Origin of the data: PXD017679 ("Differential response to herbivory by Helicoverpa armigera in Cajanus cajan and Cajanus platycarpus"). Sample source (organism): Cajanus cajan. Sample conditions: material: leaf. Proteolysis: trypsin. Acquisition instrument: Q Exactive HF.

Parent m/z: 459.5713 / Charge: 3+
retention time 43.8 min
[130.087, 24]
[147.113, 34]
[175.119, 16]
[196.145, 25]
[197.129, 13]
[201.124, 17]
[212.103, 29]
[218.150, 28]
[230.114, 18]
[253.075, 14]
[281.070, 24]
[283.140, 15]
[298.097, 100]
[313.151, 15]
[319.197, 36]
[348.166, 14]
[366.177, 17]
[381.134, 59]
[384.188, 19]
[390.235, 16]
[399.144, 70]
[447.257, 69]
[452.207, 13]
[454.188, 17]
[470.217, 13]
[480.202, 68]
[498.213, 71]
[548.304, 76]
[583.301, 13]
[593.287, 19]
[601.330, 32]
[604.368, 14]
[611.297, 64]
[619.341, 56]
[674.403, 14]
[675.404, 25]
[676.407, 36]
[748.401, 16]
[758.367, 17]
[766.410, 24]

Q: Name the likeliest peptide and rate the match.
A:
1) C[+57.0215]HTVIFATGATAK (confidence 0.99)

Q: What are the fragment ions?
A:
y1-17: 130.09
y1: 147.11
y2-17: 201.12
internal ATG-18: 212.10
y2: 218.15
internal ATG: 230.11
b2: 298.10
y3: 319.20
b3-18: 381.13
y4: 390.24
b3: 399.14
y5: 447.26
a4: 470.22
b4-18: 480.20
b4: 498.21
y6: 548.30
a5: 583.30
b5-18: 593.29
y7-18: 601.33
b5: 611.30
y7: 619.34
y8-18: 748.40
b6: 758.37
y8: 766.41